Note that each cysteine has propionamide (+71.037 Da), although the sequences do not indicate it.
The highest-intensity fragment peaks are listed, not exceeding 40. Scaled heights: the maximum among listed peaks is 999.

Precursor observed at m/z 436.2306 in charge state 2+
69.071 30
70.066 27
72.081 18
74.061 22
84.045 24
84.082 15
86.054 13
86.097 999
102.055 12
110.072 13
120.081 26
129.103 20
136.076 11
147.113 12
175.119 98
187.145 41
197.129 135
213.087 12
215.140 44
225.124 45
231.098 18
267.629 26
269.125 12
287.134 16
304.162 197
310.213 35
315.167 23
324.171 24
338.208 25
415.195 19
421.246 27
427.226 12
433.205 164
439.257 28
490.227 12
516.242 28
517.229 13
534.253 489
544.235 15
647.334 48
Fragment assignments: 74.061 = T immonium; 84.045 = a1; 86.097 = L/I immonium; 102.055 = E immonium; 175.119 = y1; 187.145 = internal-IT-CO; 197.129 = a2; 213.087 = internal-TE-H2O; 215.140 = internal-IT; 225.124 = b2; 231.098 = internal-TE; 267.629 = y4^2; 287.134 = y2-NH3; 304.162 = y2; 310.213 = a3; 315.167 = y5-H2O^2; 324.171 = y5^2; 338.208 = b3; 415.195 = y3-H2O; 421.246 = b4-H2O; 427.226 = p-H2O^2; 433.205 = y3; 439.257 = b4; 516.242 = y4-H2O; 517.229 = y4-NH3; 534.253 = y4; 647.334 = y5
Match: [-17.0265]-QLITEER (confidence 0.98)
PTMs: cyclisation to pyroglutamate on the N-terminus
Theoretical neutral mass: 870.4447 Da
Mass error: +2.2 ppm
Matched intensity: 92%
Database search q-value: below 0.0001
Observed mass: 870.447 Da

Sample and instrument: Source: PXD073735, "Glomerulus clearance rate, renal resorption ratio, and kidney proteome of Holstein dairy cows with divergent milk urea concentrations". The sample analysed here came from Bos taurus. Experimental condition: strain: German Holstein; material: kidney cortex and medulla; medium: total mixed ration, 15% crude protein. Cleaved with trypsin. Instrument: Q Exactive HF.